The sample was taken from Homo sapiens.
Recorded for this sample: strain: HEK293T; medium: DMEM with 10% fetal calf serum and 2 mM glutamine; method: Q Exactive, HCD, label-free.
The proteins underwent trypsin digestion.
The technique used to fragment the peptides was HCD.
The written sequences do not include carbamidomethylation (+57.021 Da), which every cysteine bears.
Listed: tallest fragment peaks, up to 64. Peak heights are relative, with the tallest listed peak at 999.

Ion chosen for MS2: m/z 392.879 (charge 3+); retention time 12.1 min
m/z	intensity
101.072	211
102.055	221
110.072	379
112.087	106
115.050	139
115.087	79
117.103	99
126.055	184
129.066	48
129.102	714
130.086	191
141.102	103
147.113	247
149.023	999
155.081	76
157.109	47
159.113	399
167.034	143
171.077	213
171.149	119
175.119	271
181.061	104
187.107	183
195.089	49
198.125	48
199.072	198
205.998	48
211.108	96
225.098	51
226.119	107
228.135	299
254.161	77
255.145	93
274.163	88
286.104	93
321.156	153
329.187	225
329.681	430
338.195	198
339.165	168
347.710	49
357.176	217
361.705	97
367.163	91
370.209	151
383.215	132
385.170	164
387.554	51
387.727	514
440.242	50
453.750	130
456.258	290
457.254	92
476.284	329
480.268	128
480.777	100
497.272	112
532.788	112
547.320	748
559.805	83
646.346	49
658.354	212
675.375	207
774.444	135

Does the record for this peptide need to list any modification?
Negative.

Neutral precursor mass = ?
1175.615 Da, from (m/z − 1.00728) × 3.

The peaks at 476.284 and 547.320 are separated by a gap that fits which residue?
A residue mass of 71.037, that of alanine (A), matches the observed gap of 71.036.

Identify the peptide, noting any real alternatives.
* ESSVVQAGGSKK	99%

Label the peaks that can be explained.
- immonium Q, 101.072
- a1+, 102.055
- y1-H2O+, 129.102
- y1-NH3+, 130.086
- y1+, 147.113
- b2-H2O+, 199.072
- y6++, 274.163
- b3-H2O+, 286.104
- y7-H2O++, 329.187
- y7-NH3++, 329.681
- y7++, 338.195
- b4-H2O+, 385.170
- y8++, 387.727
- y5+, 476.284
- y10++, 480.777
- y6+, 547.320
- y7-NH3+, 658.354
- y7+, 675.375
- y8+, 774.444

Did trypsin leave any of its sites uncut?
The missed-cleavage count is 1, with no cut after K11.

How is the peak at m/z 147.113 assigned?
That peak, m/z 147.113, is y1+: the last residue (K), charge 1+.

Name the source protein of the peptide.
ORC ubiquitin ligase 1 (OBI1, Q5W0B1), residues 407 to 418.